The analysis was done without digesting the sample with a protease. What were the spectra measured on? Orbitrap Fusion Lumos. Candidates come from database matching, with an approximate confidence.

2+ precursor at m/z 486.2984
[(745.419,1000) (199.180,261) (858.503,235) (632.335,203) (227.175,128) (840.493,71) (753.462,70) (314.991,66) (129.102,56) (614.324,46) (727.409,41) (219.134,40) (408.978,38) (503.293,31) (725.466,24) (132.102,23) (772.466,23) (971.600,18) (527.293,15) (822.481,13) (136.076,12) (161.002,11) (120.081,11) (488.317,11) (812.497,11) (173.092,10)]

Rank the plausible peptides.
#1 LLIERGASL (confidence 0.90)
#2 LLLERQSL (confidence 0.05)
More than one peptide fits the precursor and some of the fragments.

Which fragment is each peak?
132.102 [y1], 199.180 [a2], 219.134 [y2], 227.175 [b2], 503.293 [y5], 614.324 [y6-18], 632.335 [y6], 725.466 [a7], 727.409 [y7-18], 745.419 [y7], 753.462 [b7], 812.497 [a8], 822.481 [b8-18], 840.493 [b8], 858.503 [y8]